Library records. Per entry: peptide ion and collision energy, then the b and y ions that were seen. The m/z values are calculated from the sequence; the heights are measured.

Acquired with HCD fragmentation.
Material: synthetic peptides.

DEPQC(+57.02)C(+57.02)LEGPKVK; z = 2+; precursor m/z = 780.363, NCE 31
147.11 2 y1
245.08 4 b2
246.18 3 y2
342.13 1 b3
470.19 1 b4
471.33 2 y4
528.35 8 y5
545.77 1 y9^2
609.80 3 y10^2
630.22 1 b5
657.39 4 y6
658.33 100 y11^2
722.85 3 y12^2
770.48 3 y7
903.33 1 b7
930.51 6 y8
1032.38 1 b8
1089.40 1 b9
1090.54 12 y9
1218.60 3 y10
1314.55 1 b11
1315.65 7 y11
1413.61 1 b12

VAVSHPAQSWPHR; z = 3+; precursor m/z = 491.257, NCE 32
171.11 25 b2
175.12 14 y1
205.12 5 y3^2
312.18 4 y2
409.23 50 y3
439.23 2 b9^2
489.75 15 y8^2
494.27 2 b5
558.28 21 y9^2
595.31 9 y4
601.79 16 y10^2
651.33 21 y11^2
682.34 13 y5
686.85 40 y12^2
790.42 2 b8
810.40 10 y6
877.45 9 b9
881.44 14 y7
978.49 100 y8

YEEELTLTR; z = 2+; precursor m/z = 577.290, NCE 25
175.12 3 y1
245.65 1 y4^2
276.17 8 y2
293.11 60 b2
302.19 1 y5^2
366.72 1 y6^2
389.25 11 y3
422.16 12 b3
431.24 1 y7^2
490.30 31 y4
495.76 1 y8^2
551.20 9 b4
603.38 26 y5
664.28 3 b5
732.43 27 y6
765.33 1 b6
861.47 100 y7
878.41 1 b7
979.46 1 b8
990.51 17 y8

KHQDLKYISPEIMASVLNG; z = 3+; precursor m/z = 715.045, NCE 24
190.08 67 y2
266.16 3 b2
303.17 20 y3
513.79 8 b8^2
557.31 8 b9^2
560.30 5 y6
622.33 7 b5
670.35 13 b11^2
691.34 6 y7
726.90 34 b12^2
792.42 26 b13^2
827.93 44 b14^2
871.45 64 b15^2
913.49 4 b7
920.98 100 b16^2
977.53 92 b17^2
1026.57 5 b8

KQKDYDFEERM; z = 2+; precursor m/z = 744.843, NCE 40
150.06 5 y1
257.16 25 b2
306.16 47 y2
435.20 61 y3
564.24 14 y4
616.77 5 y9^2
711.31 100 y5
826.34 26 y6
989.40 71 y7
1104.43 51 y8
1232.53 39 y9
1360.58 9 y10

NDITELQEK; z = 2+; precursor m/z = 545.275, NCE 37
147.11 11 y1
230.08 100 b2
259.15 1 y4^2
276.16 23 y2
343.16 22 b3
404.21 20 y3
444.21 3 b4
517.30 47 y4
646.34 27 y5
747.39 92 y6
860.47 24 y7
975.50 5 y8

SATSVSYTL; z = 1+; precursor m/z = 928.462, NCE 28
159.08 28 b2
233.15 100 y2
260.12 79 b3
347.16 92 b4
396.21 24 y3
446.22 84 b5
483.24 25 y4
533.26 91 b6
582.31 20 y5
669.35 10 y6
696.32 34 b7
770.39 8 y7
797.37 48 b8

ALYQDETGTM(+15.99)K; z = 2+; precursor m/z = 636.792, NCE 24
147.11 17 y1
185.13 100 b2
348.19 41 b3
476.25 17 b4
544.73 17 y9^2
591.28 8 b5
720.32 11 b6
797.33 8 y7
821.37 11 b7
925.39 12 y8

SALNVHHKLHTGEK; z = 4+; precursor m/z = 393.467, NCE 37
147.11 33 y1
159.08 100 b2
333.18 25 y3
380.20 8 b7^2
434.22 36 y4
475.26 19 y8^2
543.79 15 y9^2
571.28 28 y5
650.35 13 y11^2
684.37 20 y6
812.46 25 y7
949.52 19 y8

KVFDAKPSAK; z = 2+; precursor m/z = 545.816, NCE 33
147.11 16 y1
218.15 6 y2
228.17 11 b2
301.19 2 y6^2
305.18 4 y3
358.70 3 y7^2
402.23 68 y4
432.23 9 y8^2
481.77 10 y9^2
490.27 6 b4
530.33 8 y5
561.30 7 b5
601.37 29 y6
689.40 7 b6
716.39 20 y7
863.46 100 y8
944.52 7 b9
962.53 31 y9

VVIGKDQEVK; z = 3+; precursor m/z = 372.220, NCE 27
147.11 31 y1
199.14 23 b2
246.18 24 y2
373.71 18 y6^2
402.22 52 y7^2
458.76 100 y8^2
503.28 10 y4
508.29 19 y9^2
618.31 20 y5
746.40 8 y6
803.43 77 y7